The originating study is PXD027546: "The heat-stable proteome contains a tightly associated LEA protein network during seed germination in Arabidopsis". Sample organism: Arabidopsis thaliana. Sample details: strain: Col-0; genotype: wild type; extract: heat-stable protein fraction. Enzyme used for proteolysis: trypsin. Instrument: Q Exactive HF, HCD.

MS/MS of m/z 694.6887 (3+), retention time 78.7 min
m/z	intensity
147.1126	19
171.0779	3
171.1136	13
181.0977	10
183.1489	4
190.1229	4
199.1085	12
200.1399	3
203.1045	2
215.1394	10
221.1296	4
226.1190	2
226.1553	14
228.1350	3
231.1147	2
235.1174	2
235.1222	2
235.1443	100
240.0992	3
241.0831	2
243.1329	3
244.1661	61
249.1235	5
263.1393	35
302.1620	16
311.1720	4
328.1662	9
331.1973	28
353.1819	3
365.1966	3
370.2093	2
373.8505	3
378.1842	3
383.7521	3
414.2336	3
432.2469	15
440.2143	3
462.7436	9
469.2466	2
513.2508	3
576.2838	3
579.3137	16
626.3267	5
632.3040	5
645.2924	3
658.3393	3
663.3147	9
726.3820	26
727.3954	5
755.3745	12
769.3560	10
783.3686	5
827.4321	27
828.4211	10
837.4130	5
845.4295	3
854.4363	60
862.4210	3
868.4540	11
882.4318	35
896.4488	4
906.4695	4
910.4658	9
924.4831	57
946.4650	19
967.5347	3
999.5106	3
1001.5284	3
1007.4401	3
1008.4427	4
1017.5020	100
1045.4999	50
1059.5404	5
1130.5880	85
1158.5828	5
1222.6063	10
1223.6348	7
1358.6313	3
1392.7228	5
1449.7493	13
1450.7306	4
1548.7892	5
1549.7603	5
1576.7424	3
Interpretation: no confident match
Observed mass: 2081.044 Da